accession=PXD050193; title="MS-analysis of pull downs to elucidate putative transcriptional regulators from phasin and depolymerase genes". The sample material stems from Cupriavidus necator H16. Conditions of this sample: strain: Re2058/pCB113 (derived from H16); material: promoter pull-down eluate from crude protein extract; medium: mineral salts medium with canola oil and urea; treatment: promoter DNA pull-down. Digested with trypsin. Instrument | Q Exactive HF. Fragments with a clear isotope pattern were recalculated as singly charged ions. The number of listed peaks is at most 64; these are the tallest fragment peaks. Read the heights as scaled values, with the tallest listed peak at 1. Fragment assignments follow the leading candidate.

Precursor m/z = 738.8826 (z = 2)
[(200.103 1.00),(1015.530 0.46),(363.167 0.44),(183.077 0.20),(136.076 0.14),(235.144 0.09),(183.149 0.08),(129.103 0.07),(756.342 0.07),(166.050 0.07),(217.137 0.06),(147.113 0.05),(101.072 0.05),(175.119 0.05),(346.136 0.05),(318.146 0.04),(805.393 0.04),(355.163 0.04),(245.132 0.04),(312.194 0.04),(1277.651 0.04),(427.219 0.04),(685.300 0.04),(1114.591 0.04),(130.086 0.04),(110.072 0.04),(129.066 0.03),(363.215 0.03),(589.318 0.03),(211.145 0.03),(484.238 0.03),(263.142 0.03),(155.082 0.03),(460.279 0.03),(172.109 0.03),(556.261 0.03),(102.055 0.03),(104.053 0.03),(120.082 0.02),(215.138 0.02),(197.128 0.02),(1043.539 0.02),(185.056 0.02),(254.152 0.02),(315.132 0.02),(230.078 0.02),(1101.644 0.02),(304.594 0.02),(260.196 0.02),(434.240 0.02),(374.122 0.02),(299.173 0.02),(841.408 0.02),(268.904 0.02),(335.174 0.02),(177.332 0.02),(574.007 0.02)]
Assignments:
mz,ion
147.113,y1
260.196,y2
460.279,y4
589.318,y5
805.393,y7
1015.530,y9
1114.591,y10
1277.651,y11
200.103,b2
363.167,b3
129.103,y1-H2O
130.086,y1-NH3
183.077,b2-NH3
346.136,b3-NH3
172.109,a2
335.174,a3
183.149,int. PI-CO
197.128,int. VP
211.145,int. PI
215.138,int. IT
312.194,int. PIT
374.122,int. DEE
427.219,int. PITD
556.261,int. PITDE
685.300,int. PITDEE
101.072,imm Q
102.055,imm E
136.076,imm Y
Proposed sequence: AQYVPITDEEALK, probability 99%
Modified residues: none
Formula: C66H105N15O23
Calculated mass: 1475.7508 Da
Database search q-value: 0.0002